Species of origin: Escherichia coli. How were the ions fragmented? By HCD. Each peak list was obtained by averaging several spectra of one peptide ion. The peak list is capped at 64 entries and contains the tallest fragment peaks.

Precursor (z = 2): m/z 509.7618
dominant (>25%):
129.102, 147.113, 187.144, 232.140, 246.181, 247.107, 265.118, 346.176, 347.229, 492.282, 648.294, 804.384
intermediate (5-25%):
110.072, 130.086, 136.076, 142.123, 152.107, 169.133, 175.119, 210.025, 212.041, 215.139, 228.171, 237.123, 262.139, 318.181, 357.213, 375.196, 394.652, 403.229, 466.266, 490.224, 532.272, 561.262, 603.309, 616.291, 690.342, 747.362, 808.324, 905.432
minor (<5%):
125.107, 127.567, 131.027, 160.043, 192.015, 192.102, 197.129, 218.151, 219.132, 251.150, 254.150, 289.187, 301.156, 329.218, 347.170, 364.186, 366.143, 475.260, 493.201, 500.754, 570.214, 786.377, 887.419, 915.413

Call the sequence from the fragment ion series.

Neutral precursor mass: 1017.509 Da, from m/z 509.7618 at charge 2+.

Series: y; read from: C-terminus; start: water plus a proton (19.018):
y1 147.113: +128.095 = K
y2 218.151: +71.038 = A
y3 289.187: +71.036 = A
y4 403.229: +114.042 = N
y5 532.272: +129.043 = E
y6 603.309: +71.037 = A
y7 690.342: +87.033 = S
y8 747.362: +57.020 = G
y9 804.384: +57.022 = G
y10 905.432: +101.048 = T
MH+ exceeds the last y ion by 113.08, corresponding to L/I

b series, reading in from the N-terminus, initial value a proton (1.007):
b2 215.139: +214.132 = tentatively L/I + T, order unknown
b(n) 616.291: +401.152 = a gap, not read here

The peptide LTGGSAENAAK is the match, with a theoretical mass of 1017.509 Da. These steps cannot tell L from I.

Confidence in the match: 99%
What each peak is: y1 = 147.113, y2 = 218.151, y3 = 289.187, y4 = 403.229, y5 = 532.272, y6 = 603.309, y7 = 690.342, y8 = 747.362, y9 = 804.384, y10 = 905.432, b2 = 215.139, b7 = 616.291, y1-H2O = 129.102, y1-NH3 = 130.086, y9-H2O = 786.377, y10-H2O = 887.419, b2-H2O = 197.129, b3-H2O = 254.150, a2 = 187.144, precursor-H2O++ = 500.754